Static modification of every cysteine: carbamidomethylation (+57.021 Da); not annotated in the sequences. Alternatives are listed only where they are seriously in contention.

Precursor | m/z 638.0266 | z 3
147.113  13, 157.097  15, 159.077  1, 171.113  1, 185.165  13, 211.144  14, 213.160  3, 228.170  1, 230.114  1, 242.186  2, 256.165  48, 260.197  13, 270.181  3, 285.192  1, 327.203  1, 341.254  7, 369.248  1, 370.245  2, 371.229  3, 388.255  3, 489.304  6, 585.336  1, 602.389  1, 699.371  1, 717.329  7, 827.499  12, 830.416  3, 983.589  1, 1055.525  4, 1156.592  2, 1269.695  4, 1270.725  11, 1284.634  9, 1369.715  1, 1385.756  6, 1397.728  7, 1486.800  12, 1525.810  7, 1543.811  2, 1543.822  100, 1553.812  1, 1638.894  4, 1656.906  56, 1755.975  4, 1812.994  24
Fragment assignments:
147.113	y1 +K
260.197	y2 +L
388.255	y3 +Q
489.304	y4 +T
602.389	y5 +L
827.499	y8 +PGA
1270.725	y11 +TWR
1385.756	y12 +D
1486.800	y13 +T
1543.822	y14 +G
1656.906	y15 +I
1755.975	y16 +V
1812.994	y17 +G
157.097	b2 +VG
256.165	b3 +V
369.248	b4 +I
242.186	y2-18
370.245	y3-18
371.229	y3-17
1525.810	y14-18
1638.894	y15-18
228.170	a3
341.254	a4
159.077	internal-GT
171.113	internal-IG
185.165	internal-VI-28
213.160	internal-VI
230.114	internal-TQ
270.181	internal-GVI
327.203	internal-GVIG
Candidates, best first:
1) VGVIGTDTWRPGALTQLK (99%)
Formula: C86H142N24O25 | Monoisotopic mass: 1911.0578 Da | Precursor error: +0.1 ppm | Intensity explained: 86% | Cleavages seen: 13 of 17 | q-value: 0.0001 | Neutral mass: 1911.058 Da

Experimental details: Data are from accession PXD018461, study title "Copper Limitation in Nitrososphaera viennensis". The sample material stems from Nitrososphaera viennensis EN76. Recorded for this sample: strain: EN76; material: cells; treatment: copper limitation (TETA chelator); time: 13 days; extract: TRIzol protein extract. Protease: trypsin. The instrument was Q Exactive Plus. Processing: isotope clusters collapsed and converted to charge 1; other peaks left as measured.